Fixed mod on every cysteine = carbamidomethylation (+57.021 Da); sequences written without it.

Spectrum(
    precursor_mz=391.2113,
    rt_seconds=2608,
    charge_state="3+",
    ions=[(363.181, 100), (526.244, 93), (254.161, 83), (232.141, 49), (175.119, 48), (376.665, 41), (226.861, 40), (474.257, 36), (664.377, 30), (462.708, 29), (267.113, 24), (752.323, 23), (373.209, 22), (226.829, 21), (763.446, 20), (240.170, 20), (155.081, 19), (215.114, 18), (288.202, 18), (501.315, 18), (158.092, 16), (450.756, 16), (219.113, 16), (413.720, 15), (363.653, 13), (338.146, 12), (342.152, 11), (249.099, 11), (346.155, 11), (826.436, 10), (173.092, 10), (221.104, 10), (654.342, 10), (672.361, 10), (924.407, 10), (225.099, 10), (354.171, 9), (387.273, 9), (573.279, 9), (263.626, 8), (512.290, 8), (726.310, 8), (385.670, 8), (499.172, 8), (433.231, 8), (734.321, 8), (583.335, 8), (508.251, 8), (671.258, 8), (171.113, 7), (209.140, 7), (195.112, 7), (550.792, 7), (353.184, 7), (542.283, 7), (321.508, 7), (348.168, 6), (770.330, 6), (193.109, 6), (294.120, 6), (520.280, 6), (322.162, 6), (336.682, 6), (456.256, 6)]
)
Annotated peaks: 158.092 = y1-NH3, 175.119 = y1, 288.202 = y2, 387.273 = y3, 450.756 = y7++, 501.315 = y4, 508.251 = b5, 542.283 = y9-NH3++, 550.792 = y9++, 664.377 = y5, 763.446 = y6
Call: AAEHVYNVLR, secure
Modified residues: none
Molecular formula: C52H82N16O15
Theoretical neutral mass: 1170.6146 Da
Matched intensity: 17%
Protein match: 2-methylisocitrate lyase (prpB, P77541)
Residues: 246-255
Measured neutral mass: 1170.612 Da

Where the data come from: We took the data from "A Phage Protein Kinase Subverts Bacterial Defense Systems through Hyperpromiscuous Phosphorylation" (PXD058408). Organism(s): Escherichia coli. Sample details: material: cells. Proteolytic enzyme: trypsin. How were the ions fragmented? By HCD.